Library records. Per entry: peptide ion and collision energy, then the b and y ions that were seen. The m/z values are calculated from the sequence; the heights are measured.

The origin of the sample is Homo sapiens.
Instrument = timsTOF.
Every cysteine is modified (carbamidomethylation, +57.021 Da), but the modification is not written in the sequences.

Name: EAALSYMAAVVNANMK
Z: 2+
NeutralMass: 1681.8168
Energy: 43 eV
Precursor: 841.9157
'272.124','65' = b3
'385.208','60' = b4
'577.276','34' = y5
'676.345','47' = y6
'766.344','49' = b7
'775.413','78' = y7
'846.450','63' = y8
'908.418','40' = b9
'917.487','100' = y9
'1007.487','54' = b10
'1048.528','38' = y10
'1211.591','62' = y11
'1298.623','21' = y12

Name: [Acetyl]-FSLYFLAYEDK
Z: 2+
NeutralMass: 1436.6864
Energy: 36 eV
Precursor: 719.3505
'277.118','80' = b2
'390.202','100' = b3
'391.182','53' = y3
'553.266','43' = b4
'554.246','69' = y4
'625.283','95' = y5
'738.367','41' = y6
'885.435','27' = y7
'1048.499','51' = y8
'1161.583','61' = y9
'1248.615','36' = y10

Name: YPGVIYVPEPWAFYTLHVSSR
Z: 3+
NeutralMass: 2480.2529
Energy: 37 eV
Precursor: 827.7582
'261.123','21' = b2
'293.159','33' = y5(2+)
'318.145','19' = b3
'349.183','29' = y3
'349.701','26' = y6(2+)
'400.225','24' = y7(2+)
'417.213','24' = b4
'448.251','14' = y4
'481.756','45' = y8(2+)
'530.297','100' = b5
'555.291','37' = y9(2+)
'585.310','19' = y5
'590.809','38' = y10(2+)
'683.849','13' = y11(2+)
'693.361','27' = b6
'698.394','56' = y6
'732.375','17' = y12(2+)
'792.429','50' = b7
'796.896','16' = y13(2+)
'799.442','19' = y7
'845.423','79' = y14(2+)
'894.957','27' = y15(2+)
'962.505','42' = y8
'976.489','21' = y16(2+)
'1017.512','21' = b17(2+)
'1018.524','30' = b9
'1033.031','27' = y17(2+)
'1067.046','11' = b18(2+)
'1082.565','20' = y18(2+)
'1109.574','15' = y9
'1110.562','19' = b19(2+)
'1111.076','23' = y19(2+)
'1115.577','16' = b10
'1180.611','18' = y10
'1372.694','8' = b12
'1463.743','12' = y12
'1519.762','15' = b13
'1689.838','14' = y14

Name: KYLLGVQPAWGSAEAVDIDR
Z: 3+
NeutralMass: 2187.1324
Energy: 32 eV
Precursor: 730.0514
'290.146','54' = y2
'292.166','26' = b2
'401.745','65' = b7(2+)
'403.230','63' = y3
'405.250','34' = b3
'444.725','65' = y8(2+)
'450.271','89' = b8(2+)
'485.790','81' = b9(2+)
'488.241','34' = y9(2+)
'516.751','47' = y10(2+)
'518.257','61' = y4
'518.334','24' = b4
'575.355','40' = b5
'578.829','60' = b10(2+)
'607.340','47' = b11(2+)
'609.791','46' = y11(2+)
'617.325','79' = y5
'645.310','24' = y12(2+)
'650.856','90' = b12(2+)
'674.424','100' = b6
'686.375','83' = b13(2+)
'688.362','75' = y6
'693.836','57' = y13(2+)
'750.896','23' = b14(2+)
'757.865','44' = y14(2+)
'786.414','39' = b15(2+)
'802.482','91' = b7
'817.405','83' = y7
'888.442','63' = y8
'970.572','44' = b9
'975.474','47' = y9
'1030.526','33' = y19(2+)
'1032.496','71' = y10
'1156.651','17' = b10
'1213.673','33' = b11
'1218.575','58' = y11
'1300.705','26' = b12
'1386.665','21' = y13

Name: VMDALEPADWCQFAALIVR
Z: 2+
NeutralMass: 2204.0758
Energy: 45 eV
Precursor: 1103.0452
'274.187','40' = y2
'346.143','46' = b3
'387.271','90' = y3
'417.180','49' = b4
'500.355','18' = y4
'530.264','100' = b5
'571.393','31' = y5
'642.430','45' = y6
'659.307','79' = b6
'789.498','19' = y7
'827.397','34' = b8
'942.424','27' = b9
'1077.587','41' = y9
'1263.667','30' = y10
'1288.534','20' = b11
'1378.694','22' = y11
'1546.783','12' = y13
'1634.698','16' = b14
'1675.826','18' = y14

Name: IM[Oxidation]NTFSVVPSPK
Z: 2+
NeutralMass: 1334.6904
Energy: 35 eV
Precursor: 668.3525
'244.166','42' = y2
'261.127','38' = b2
'331.198','27' = y3
'375.170','24' = b3
'428.250','100' = y4
'476.217','23' = b4
'527.319','14' = y5
'623.286','14' = b5
'626.387','10' = y6
'710.318','19' = b6
'713.419','55' = y7
'809.386','16' = b7
'860.488','38' = y8
'908.455','13' = b8
'961.535','22' = y9
'1075.578','63' = y10
'1092.539','12' = b10
'1222.614','11' = y11

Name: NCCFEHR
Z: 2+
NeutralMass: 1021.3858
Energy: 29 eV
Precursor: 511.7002
'275.081','47' = b2
'312.178','100' = y2
'435.112','70' = b3
'441.220','100' = y3
'588.289','51' = y4
'748.320','45' = y5
'848.281','55' = b6
'908.350','44' = y6

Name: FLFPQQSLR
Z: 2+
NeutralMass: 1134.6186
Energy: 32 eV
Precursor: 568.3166
'261.160','15' = b2
'288.203','6' = y2
'375.235','9' = y3
'408.228','8' = b3
'503.294','8' = y4
'631.352','40' = y5
'728.405','100' = y6
'761.398','11' = b6
'875.473','8' = y7
'988.557','11' = y8

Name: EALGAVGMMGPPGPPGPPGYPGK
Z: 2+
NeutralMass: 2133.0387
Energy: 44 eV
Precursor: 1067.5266
'301.187','34' = y3
'442.230','67' = b5
'464.250','100' = y4
'541.298','61' = b6
'598.320','58' = b7
'715.377','35' = y7
'729.360','70' = b8
'860.400','49' = b9
'917.422','58' = b10
'966.504','30' = y10
'1014.475','28' = b11
'1023.526','23' = y11
'1120.579','61' = y12
'1168.549','38' = b13
'1217.631','39' = y13
'1274.653','40' = y14
'1405.693','32' = y15
'1516.729','23' = b17

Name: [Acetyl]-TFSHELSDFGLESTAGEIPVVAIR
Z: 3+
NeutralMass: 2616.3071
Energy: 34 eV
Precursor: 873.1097
'288.203','21' = y2
'327.719','84' = y6(2+)
'359.240','20' = y3
'384.261','67' = y7(2+)
'458.309','20' = y4
'512.811','82' = y10(2+)
'515.225','88' = b4
'563.335','16' = y11(2+)
'582.254','70' = b10(2+)
'606.851','60' = y12(2+)
'638.796','35' = b11(2+)
'654.430','70' = y6
'671.372','60' = y13(2+)
'703.317','42' = b12(2+)
'746.833','54' = b13(2+)
'756.425','82' = y15(2+)
'757.352','51' = b6
'767.514','40' = y7
'797.357','58' = b14(2+)
'844.384','28' = b7
'861.386','58' = b16(2+)
'896.556','18' = y8
'925.908','33' = b17(2+)
'953.578','100' = y9
'959.411','35' = b8
'982.450','57' = b18(2+)
'1024.615','47' = y10
'1030.976','46' = b19(2+)
'1106.479','50' = b9
'1125.663','48' = y11
'1130.044','87' = b21(2+)
'1163.500','17' = b10
'1165.563','65' = b22(2+)
'1212.695','35' = y12
'1276.584','28' = b11
'1405.627','34' = b12
'1511.843','15' = y15

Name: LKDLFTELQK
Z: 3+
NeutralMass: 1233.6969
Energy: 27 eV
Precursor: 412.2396
'275.171','85' = y2
'357.213','53' = b3
'517.298','41' = y4
'617.366','100' = b5
'618.346','33' = y5
'878.498','21' = y7

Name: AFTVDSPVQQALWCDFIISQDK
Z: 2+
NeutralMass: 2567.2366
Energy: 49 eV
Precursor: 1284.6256
'320.160','40' = b3
'477.230','100' = y4
'534.256','59' = b5
'590.314','80' = y5
'621.288','37' = b6
'703.398','55' = y6
'817.409','44' = b8
'850.467','35' = y7
'945.468','57' = b9
'965.494','66' = y8
'1073.526','51' = b10
'1125.525','49' = y9
'1257.647','58' = b12
'1311.604','36' = y10
'1424.688','44' = y11
'1443.727','56' = b13
'1495.725','42' = y12
'1623.784','44' = y13

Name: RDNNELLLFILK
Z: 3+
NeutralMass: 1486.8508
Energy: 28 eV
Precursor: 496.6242
'260.197','24' = y2
'373.281','15' = y3
'386.178','51' = b3
'500.221','29' = b4
'520.349','57' = y4
'629.264','66' = b5
'633.433','24' = y5
'742.348','59' = b6
'746.517','100' = y6
'855.432','24' = b7
'859.602','24' = y7
'968.516','29' = b8